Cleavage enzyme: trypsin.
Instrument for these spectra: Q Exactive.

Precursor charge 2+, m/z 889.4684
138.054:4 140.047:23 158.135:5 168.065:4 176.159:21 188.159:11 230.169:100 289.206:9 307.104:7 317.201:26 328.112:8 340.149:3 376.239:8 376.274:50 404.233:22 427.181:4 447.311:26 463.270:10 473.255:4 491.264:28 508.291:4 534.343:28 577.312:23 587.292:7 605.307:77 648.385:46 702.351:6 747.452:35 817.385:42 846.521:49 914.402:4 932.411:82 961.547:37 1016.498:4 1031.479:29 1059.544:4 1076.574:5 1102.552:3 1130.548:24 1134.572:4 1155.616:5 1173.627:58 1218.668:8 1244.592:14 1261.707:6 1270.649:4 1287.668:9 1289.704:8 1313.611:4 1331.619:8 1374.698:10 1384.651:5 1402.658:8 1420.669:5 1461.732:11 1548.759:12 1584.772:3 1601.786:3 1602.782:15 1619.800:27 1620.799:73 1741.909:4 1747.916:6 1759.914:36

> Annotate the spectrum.
376.274	y1 +K(tmt)
447.311	y2 +A
534.343	y3 +S
648.385	y4 +N
747.452	y5 +V
846.521	y6 +V
961.547	y7 +D
1076.574	y8 +D
1173.627	y9 +P
1287.668	y10 +N
1374.698	y11 +S
1461.732	y12 +S
317.201	b1 +(tmt)-S
404.233	b2 +S
491.264	b3 +S
605.307	b4 +N
817.385	b6 +PD
932.411	b7 +D
1031.479	b8 +V
1130.548	b9 +V
1244.592	b10 +N
1331.619	b11 +S
1402.658	b12 +A
1059.544	y8-NH3
1155.616	y9-H2O
1270.649	y10-NH3
473.255	b3-H2O
587.292	b4-H2O
914.402	b7-H2O
1313.611	b11-H2O
1384.651	b12-H2O
289.206	a1
376.239	a2
463.270	a3
577.312	a4
1102.552	a9
328.112	int. PDD
427.181	int. PDDV
230.169	tag ion

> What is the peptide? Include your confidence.
1. (tmt)-SSSNPDDVVNSAK(tmt) (prob. 99%)

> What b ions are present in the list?
b1, b2, b3, b4, b6, b7, b8, b9, b10, b11 and b12.

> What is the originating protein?
VWFA domain-containing protein (NEMVEDRAFT_v1g207953, A7S7E3), residues 3619 to 3631.